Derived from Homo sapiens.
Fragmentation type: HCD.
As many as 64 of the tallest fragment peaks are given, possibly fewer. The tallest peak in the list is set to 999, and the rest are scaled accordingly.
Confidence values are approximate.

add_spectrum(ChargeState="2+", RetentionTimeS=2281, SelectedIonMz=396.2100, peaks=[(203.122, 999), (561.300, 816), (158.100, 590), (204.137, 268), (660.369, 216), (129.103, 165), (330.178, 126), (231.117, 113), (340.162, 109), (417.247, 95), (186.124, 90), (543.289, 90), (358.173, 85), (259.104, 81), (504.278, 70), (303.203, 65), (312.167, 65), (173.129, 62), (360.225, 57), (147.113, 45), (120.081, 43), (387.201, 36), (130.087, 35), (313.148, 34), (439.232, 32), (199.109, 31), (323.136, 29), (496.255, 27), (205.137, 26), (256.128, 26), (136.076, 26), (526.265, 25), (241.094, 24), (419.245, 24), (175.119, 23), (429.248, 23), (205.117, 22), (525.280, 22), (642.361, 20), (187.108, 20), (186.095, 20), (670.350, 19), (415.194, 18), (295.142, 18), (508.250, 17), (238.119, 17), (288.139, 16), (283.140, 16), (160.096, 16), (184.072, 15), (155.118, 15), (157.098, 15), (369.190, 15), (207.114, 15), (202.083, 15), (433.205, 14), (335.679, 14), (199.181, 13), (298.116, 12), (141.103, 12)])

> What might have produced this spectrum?
MVGSGGVGK
Probability: 0.99
Competing matches: none

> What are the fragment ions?
129.103 = y1-H2O, 130.087 = y1-NH3, 147.113 = y1, 157.098 = VG internal, 184.072 = GSG-H2O internal, 186.124 = y2-H2O, 187.108 = y2-NH3, 202.083 = GSG internal, 203.122 = a2, 204.137 = y2, 231.117 = b2, 259.104 = GSGG internal, 288.139 = b3, 303.203 = y3, 360.225 = y4, 387.201 = parent-H2O++, 417.247 = y5, 504.278 = y6, 543.289 = y7-H2O, 561.300 = y7, 642.361 = y8-H2O, 660.369 = y8

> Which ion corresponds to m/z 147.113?
Assignment for m/z 147.113: y1, i.e. the last residue (K), charge 1+.

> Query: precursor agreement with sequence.
The mass error is +6.0 ppm, as the calculated m/z is 396.2076.

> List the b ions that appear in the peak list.
b2 and b3.